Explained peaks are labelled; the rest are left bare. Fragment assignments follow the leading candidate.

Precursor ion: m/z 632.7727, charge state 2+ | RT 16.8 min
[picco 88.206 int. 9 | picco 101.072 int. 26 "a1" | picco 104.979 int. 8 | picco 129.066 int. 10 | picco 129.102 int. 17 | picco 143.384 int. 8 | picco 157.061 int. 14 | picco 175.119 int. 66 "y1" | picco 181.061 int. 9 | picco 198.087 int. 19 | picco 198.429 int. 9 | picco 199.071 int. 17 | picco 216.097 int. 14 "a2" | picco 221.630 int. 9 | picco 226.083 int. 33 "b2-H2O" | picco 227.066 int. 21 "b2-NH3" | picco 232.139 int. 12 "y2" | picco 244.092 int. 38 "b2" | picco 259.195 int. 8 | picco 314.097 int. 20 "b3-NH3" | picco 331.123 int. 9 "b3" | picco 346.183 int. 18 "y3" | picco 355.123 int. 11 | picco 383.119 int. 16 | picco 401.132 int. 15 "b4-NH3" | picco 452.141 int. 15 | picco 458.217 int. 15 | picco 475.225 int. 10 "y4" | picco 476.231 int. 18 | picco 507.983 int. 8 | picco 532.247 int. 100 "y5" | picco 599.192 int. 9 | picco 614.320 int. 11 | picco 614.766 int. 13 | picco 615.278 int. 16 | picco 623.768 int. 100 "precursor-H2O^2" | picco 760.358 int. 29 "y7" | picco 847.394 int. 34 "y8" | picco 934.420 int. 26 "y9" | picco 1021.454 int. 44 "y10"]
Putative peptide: QDSSSEVGENGR
ID confidence: confident, 99%
PTMs: none | Monoisotopic mass: 1263.5327 Da | Precursor error: -1.5 ppm | Explained intensity: 70% | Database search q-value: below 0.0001 | Protein match: Ubiquitin carboxyl-terminal hydrolase 24 (USP24, Q9UPU5) | Protein positions: 1923-1934 | Stretches of unproven order: Q1-D2, E6-V7

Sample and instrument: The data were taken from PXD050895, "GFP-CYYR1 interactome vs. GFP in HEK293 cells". Species: Homo sapiens. Sample conditions: strain: HEK293; material: cell lysate; extract: GFP-Trap affinity pull-down. enzyme=trypsin. Precursors were fragmented using HCD; instrument: Q Exactive HF-X.